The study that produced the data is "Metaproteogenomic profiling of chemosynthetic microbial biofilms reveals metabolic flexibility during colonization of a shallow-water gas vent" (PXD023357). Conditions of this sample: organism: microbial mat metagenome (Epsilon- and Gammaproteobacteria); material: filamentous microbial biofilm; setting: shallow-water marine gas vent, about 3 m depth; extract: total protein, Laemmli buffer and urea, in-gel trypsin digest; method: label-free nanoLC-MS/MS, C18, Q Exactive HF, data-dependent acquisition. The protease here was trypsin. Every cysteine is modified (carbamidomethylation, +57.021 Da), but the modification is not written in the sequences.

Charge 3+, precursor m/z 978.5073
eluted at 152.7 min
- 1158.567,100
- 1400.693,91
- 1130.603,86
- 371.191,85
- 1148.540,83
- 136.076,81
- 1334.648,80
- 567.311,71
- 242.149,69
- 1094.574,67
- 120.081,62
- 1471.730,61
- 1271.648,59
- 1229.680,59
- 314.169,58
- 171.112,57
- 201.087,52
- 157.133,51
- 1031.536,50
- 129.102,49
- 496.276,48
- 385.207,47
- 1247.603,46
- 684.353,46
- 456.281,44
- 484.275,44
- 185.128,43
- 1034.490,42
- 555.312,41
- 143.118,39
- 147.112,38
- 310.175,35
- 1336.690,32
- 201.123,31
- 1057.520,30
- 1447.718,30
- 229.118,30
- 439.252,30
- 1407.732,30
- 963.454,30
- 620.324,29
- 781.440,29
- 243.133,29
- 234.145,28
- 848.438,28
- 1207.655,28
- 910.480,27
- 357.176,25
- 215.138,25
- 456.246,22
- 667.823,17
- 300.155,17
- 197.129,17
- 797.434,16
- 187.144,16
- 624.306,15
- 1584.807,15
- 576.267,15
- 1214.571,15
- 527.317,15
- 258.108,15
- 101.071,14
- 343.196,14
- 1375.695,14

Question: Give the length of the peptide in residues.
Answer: 26 residues.

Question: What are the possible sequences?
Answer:
- ALFDEVKEVVVEQLSVNADEVKEESK	99%

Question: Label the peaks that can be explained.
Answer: 101.071 = Q immonium; 120.081 = F immonium; 129.102 = y1-H2O; 147.112 = y1; 157.133 = a2; 185.128 = b2; 234.145 = y2; 357.176 = internal VEQ; 371.191 = internal EQL; 456.246 = internal VVEQ; 456.281 = internal VKEV; 576.267 = b5; 620.324 = y5; 624.306 = y11^2; 667.823 = y12^2; 848.438 = y7; 963.454 = y8; 1031.536 = b9; 1034.490 = y9; 1057.520 = y19-NH3^2; 1130.603 = b10; 1148.540 = y10; 1229.680 = b11; 1247.603 = y11; 1334.648 = y12; 1447.718 = y13

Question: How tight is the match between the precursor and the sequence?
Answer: A theoretical m/z of 978.5045 puts the error at +2.8 ppm.